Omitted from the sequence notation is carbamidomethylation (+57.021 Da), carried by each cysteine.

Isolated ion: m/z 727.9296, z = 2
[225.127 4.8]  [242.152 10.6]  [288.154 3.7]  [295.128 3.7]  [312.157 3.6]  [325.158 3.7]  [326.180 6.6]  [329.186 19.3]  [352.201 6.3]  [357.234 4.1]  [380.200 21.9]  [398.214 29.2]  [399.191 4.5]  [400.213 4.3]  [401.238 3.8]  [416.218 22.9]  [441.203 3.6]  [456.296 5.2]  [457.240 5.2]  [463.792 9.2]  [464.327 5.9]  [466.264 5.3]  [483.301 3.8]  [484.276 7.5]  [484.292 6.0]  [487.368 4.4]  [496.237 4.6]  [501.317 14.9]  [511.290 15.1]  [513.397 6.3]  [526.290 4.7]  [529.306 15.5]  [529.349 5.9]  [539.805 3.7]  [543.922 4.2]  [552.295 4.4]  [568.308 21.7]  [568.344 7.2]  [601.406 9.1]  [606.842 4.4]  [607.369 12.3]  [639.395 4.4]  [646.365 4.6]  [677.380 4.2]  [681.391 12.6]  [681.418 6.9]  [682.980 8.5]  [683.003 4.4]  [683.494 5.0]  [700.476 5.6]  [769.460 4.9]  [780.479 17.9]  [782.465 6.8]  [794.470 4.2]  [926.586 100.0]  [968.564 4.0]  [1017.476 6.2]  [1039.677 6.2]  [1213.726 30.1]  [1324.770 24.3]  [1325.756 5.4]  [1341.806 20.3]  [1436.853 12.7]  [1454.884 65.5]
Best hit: LQSSIPEVNKIVK - 99%
Calculated monoisotopic mass: 1453.8504 Da
Intensity explained: 50%
Bond coverage: 8 of 12
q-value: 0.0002
Measured neutral mass: 1453.845 Da
Peak identities:
487.37  y4
601.41  y5
700.48  y6
926.59  y8
463.79  y8(2+)
1039.68  y9
1213.73  y11
607.37  y11(2+)
1341.81  y12
242.15  b2
329.19  b3
416.22  b4
529.31  b5
1324.77  y12-NH3
225.13  b2-NH3
312.16  b3-NH3
398.21  b4-H2O
399.19  b4-NH3
511.29  b5-H2O
539.81  b10-H2O(2+)
646.37  b12-NH3(2+)

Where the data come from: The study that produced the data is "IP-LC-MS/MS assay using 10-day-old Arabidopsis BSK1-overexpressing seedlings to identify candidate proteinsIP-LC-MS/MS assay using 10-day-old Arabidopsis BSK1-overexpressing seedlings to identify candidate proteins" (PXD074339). Sample organism: Arabidopsis thaliana. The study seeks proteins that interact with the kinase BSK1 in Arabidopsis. Sample details: material: seedlings; time: 10 days; extract: anti-GFP immunoprecipitation. Proteolysis was carried out with trypsin. Fragmentation: CID; instrument: timsTOF Pro.